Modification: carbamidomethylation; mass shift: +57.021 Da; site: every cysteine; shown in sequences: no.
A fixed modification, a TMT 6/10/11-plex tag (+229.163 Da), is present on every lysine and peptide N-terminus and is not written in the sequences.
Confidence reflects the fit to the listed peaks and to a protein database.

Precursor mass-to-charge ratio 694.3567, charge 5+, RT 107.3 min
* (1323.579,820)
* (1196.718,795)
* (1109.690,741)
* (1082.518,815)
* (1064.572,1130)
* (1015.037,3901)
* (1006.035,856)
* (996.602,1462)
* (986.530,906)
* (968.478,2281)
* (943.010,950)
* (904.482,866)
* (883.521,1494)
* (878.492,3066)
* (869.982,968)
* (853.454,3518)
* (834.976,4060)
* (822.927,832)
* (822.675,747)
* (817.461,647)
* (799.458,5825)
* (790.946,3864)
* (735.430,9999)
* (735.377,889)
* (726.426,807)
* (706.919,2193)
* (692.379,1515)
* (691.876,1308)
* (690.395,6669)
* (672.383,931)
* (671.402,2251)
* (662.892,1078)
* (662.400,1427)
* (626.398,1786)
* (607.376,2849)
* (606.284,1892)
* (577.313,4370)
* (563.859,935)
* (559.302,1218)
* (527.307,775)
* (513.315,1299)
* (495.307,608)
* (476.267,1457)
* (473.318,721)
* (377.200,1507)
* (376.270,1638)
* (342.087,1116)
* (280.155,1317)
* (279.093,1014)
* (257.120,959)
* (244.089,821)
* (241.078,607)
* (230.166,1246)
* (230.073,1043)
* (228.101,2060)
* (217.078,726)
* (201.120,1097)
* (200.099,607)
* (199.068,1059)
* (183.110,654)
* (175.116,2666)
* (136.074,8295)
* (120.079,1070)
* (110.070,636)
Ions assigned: y13 2+ = 735.430 | Y immonium = 136.074 | b4 = 690.395 | y14 2+ = 799.458 | b3 = 577.313 | y15 2+ = 834.976 | y19 2+ = 1015.037 | y14-NH3 2+ = 790.946 | b5 = 853.454 | y16 2+ = 878.492 | y10 2+ = 607.376 | y1 = 175.116 | b6 = 968.478 | y11 2+ = 671.402 | y12 2+ = 706.919 | b4-CH4SO = 626.398 | b1 = 377.200 | y7-NH3 = 883.521 | y8-NH3 = 996.602 | b2 = 476.267 | y11-H2O 2+ = 662.400 | b3-CH4SO = 513.315 | intact tag = 230.166 | b3-H2O = 559.302 | y20 2+ = 1064.572 | internal VT = 201.120 | y11-NH3 2+ = 662.892 | internal SE-H2O = 199.068 | internal DN = 230.073 | internal YD = 279.093 | y16-NH3 2+ = 869.982 | internal AQG = 257.120 | y17 2+ = 943.010 | y9 2+ = 563.859 | b4-H2O = 672.383 | y18 2+ = 986.530 | b6-CH4SO = 904.482 | y19-H2O 2+ = 1006.035 | internal NE = 244.089 | b9-NH3 = 1323.579 | b7 = 1082.518 | y13-H2O 2+ = 726.426 | y10-NH3 = 1196.718 | y9-NH3 = 1109.690 | internal SE = 217.078 | internal VT-H2O = 183.110 | internal AQ = 200.099
Peptide call: M(ox)VTLYDNEEVGSESAQGAQSLLTELILRR
Posterior probability: 0.99
Could also be: -
Modified residues: oxidation on M1 | Molecular formula: C145[13C]4H248N39[15N]O52S | Intensity explained: 84% | Bonds covered: 20 of 28 | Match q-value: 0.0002 | Precursor neutral mass: 3466.747 Da | Stretches of unproven order: L21-R28

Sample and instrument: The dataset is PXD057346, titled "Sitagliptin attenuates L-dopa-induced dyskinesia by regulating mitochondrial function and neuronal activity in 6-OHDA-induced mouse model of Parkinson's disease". Origin (species): Mus musculus. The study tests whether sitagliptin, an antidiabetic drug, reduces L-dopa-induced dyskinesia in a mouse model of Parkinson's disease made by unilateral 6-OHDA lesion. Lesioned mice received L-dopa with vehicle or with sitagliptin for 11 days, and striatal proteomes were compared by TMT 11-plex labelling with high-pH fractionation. Recorded for this sample: run type: fraction series; material: striatum; mixed conditions: vehicle + L-dopa and sitagliptin + L-dopa; fraction: fraction 11. Proteins were subjected to digestion with trypsin. Instrument and fragmentation method: Orbitrap Exploris 240, HCD.